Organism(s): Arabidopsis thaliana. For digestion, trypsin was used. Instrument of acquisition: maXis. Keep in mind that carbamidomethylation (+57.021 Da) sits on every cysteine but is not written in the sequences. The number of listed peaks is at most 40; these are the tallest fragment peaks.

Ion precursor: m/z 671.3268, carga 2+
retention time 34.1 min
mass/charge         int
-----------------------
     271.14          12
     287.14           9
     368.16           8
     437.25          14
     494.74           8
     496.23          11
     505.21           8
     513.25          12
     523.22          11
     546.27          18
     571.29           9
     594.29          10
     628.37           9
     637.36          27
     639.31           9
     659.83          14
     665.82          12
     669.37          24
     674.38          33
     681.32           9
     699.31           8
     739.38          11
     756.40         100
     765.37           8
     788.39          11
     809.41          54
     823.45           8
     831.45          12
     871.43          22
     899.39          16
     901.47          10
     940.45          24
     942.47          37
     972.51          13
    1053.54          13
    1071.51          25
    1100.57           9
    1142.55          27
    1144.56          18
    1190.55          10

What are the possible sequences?
AQAEADPLGNMPK
Match confidence: secure, 99%
Alternative assignments: nothing close

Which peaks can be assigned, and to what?
b(3)+: 271.14
PLGNM internal: 513.25
y(5)+: 546.27
y(7)-NH3+: 739.38
y(7)+: 756.40
y(8)+: 871.43
y(9)+: 942.47
y(10)+: 1071.51
y(11)+: 1142.55